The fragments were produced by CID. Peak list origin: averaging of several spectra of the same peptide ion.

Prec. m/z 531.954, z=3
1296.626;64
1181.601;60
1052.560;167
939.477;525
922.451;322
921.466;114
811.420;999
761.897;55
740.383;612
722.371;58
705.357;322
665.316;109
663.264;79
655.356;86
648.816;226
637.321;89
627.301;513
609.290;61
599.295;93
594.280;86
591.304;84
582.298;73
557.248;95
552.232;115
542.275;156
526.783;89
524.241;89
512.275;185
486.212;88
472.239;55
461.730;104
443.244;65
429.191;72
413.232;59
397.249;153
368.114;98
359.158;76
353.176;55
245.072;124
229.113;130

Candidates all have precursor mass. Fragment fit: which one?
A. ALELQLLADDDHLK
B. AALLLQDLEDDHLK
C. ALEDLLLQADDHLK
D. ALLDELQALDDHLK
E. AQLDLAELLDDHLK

Choose D, ALLDELQALDDHLK.

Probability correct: 0.99
Matched peaks: 811.420: y7 | 740.383: y6 | 939.477: y8 | 627.301: y5 | 705.357: y12^2 | 922.451: y8-NH3 | 648.816: y11^2 | 512.275: y4 | 1052.560: y9 | 542.275: b5 | 397.249: y3 | 229.113: internal-LD | 245.072: internal-DE | 921.466: y8-H2O | 461.730: y8-NH3^2 | 368.114: internal-DDH | 526.783: y9^2 | 486.212: internal-DELQ | 655.356: b6 | 591.304: y10^2 | 582.298: y10-H2O^2 | 1296.626: y11 | 609.290: y5-H2O | 1181.601: y10 | 413.232: b4 | 722.371: y6-H2O | 761.897: y13^2